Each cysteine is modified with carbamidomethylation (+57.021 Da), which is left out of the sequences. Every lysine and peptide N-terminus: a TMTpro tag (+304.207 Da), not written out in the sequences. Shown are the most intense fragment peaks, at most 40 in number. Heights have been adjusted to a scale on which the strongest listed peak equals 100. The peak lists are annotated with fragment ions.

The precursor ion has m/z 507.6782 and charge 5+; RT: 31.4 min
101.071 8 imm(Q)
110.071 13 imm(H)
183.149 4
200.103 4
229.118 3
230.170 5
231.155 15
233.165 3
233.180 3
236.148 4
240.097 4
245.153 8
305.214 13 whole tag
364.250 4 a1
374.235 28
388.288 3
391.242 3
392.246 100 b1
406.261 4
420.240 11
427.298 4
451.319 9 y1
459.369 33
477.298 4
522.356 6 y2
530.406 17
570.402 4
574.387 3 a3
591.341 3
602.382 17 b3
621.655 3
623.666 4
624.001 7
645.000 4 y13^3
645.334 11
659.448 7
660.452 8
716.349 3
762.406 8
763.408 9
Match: SPLAQM(ox)EEERREHVAK
Est. probability: 0.90
Formula: C95[13C]14H182N28[15N]4O34S; Error: -0.9 ppm; Matched intensity: 44%; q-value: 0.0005; Protein: Septin-7 (SEPTIN7, Q16181); Measured neutral mass: 2533.355 Da

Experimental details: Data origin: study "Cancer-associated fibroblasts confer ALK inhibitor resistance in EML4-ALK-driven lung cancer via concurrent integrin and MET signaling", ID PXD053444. Biological source: Homo sapiens. Sample conditions: run type: fraction series; extract: whole proteome (no phospho-enrichment); tmt channels: vehicle (DMSO) or ALK inhibitor (AL1), monoculture or coculture with fibroblasts, 4 replicates each; fraction: 11. Proteins were subjected to digestion with trypsin. Instrument used: Q Exactive. Fragmentation used: HCD.